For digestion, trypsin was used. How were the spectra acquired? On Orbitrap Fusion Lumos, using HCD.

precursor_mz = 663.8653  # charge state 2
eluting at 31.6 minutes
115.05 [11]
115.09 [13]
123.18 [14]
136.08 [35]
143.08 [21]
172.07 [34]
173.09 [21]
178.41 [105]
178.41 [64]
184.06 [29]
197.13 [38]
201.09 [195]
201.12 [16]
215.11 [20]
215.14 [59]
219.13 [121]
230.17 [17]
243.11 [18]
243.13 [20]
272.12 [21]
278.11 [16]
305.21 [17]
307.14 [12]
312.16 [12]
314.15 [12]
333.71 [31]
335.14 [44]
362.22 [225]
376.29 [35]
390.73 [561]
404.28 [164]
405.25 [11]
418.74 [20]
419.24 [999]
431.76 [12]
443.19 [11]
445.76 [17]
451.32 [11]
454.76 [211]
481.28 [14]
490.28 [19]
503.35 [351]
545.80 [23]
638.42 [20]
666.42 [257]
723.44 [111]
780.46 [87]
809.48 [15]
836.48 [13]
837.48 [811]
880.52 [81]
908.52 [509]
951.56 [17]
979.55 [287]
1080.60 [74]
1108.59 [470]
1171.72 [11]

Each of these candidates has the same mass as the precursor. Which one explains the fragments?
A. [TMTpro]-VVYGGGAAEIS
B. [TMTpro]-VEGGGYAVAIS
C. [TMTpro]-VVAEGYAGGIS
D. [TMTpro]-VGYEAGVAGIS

The peptide is [TMTpro]-VVYGGGAAEIS (A). Matched b and y fragment ions: 10 for A, 3 for B, 4 for C and 3 for D.

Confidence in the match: very high
Peak identities:
115.05	GG internal
115.09	AA-CO internal
136.08	Y immonium
143.08	AA internal
172.07	GGG internal
173.09	AE-CO internal
201.09	AE internal
201.12	y2-H2O
215.14	EI-CO internal
219.13	y2
243.11	GGGA internal
243.13	EI internal
272.12	AAE internal
278.11	YGG internal
305.21	intact tag
335.14	YGGG internal
376.29	a1
404.28	b1
503.35	b2
638.42	a3
666.42	b3
723.44	b4
780.46	b5
809.48	a6
837.48	b6
880.52	a7
908.52	b7
951.56	a8
979.55	b8
1080.60	a9
1108.59	b9